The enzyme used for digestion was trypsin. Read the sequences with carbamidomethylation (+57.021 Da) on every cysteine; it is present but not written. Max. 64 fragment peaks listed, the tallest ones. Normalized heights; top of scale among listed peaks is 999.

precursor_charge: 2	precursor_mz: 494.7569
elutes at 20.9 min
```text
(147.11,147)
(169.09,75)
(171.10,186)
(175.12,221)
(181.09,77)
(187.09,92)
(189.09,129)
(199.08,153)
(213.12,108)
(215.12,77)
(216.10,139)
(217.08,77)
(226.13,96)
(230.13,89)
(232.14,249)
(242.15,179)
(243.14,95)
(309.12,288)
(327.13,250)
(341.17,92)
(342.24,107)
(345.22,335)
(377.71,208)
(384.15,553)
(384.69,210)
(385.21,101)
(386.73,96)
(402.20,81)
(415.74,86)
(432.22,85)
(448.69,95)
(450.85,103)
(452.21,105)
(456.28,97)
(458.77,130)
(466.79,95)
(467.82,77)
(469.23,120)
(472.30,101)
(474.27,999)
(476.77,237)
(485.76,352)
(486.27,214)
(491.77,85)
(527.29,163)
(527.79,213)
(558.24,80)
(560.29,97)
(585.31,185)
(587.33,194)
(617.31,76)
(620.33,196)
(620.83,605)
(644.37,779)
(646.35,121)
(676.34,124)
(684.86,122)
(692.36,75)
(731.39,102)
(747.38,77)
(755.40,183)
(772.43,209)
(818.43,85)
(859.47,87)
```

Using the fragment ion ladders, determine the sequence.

The precursor ion at m/z 494.7569 carries charge 2+, so its neutral mass is 987.499 Da.

From a start of water plus a proton (19.018), the y ions read from the C-terminal end:
y1 175.12: +156.10 = R
y2 232.14: +57.02 = G
y3 345.22: +113.08 = L/I
y4 474.27: +129.05 = E
y6 644.37: +170.10 = a gap (could be A + V, or G + L/I, in either order)
y7 772.43: +128.06 = Q
y8 859.47: +87.04 = S
Gap between the last y ion and the whole peptide (MH+): 129.04 = E

So far the sequence reads ESQ<170.10>ELGR, with masses in place of the unread parts. Read L as L or I.

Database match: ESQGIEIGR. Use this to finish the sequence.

170.10: GI, 170.106 by calculation
Total: 987.499 Da calculated, 987.499 Da from the precursor.

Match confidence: very high, 99%
Peak annotations: {"y1": 175.12, "y2": 232.14, "y3": 345.22, "y4": 474.27, "y6": 644.37, "y7": 772.43, "y8": 859.47, "b2": 217.08, "y7-NH3": 755.40, "y7-H2O++": 377.71, "b3-H2O": 327.13, "b4-H2O": 384.15, "precursor-H2O++": 485.76}